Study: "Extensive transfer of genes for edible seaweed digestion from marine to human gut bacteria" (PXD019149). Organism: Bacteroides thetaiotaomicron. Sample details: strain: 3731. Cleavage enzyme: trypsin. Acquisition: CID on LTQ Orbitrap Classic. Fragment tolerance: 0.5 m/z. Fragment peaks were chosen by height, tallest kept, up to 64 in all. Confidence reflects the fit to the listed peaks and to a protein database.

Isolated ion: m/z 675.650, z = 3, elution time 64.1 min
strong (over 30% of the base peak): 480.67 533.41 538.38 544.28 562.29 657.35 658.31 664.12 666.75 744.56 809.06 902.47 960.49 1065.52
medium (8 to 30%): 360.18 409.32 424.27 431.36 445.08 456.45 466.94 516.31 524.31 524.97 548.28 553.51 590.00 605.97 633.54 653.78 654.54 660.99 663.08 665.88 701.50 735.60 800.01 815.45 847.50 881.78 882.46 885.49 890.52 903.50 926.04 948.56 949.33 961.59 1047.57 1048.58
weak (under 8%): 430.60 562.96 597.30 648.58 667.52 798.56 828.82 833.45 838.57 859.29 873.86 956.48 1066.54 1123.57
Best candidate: NNKEFDVLYSNYEFSR
Estimated probability: 99%
Mods: none; Cleavages seen: 9 of 15; Termini: one end was not made by the enzyme
Labelled peaks: 409.32 [y3], 424.27 [b7^2+], 480.67 [b8^2+], 533.41 [y8^2+], 538.38 [y4], 553.51 [b9-H2O^2+], 562.29 [b9^2+], 590.00 [y9^2+], 605.97 [b10^2+], 663.08 [b11^2+], 701.50 [y5], 735.60 [b12-H2O^2+], 744.56 [b12^2+], 800.01 [b13-H2O^2+], 809.06 [b13^2+], 815.45 [y6], 847.50 [b7], 882.46 [b14^2+], 885.49 [y7-NH3], 902.47 [y7], 903.50 [y7 13C], 926.04 [b15^2+], 960.49 [b8], 961.59 [b8 13C], 1047.57 [y8-H2O], 1065.52 [y8], 1066.54 [y8 13C], 1123.57 [b9]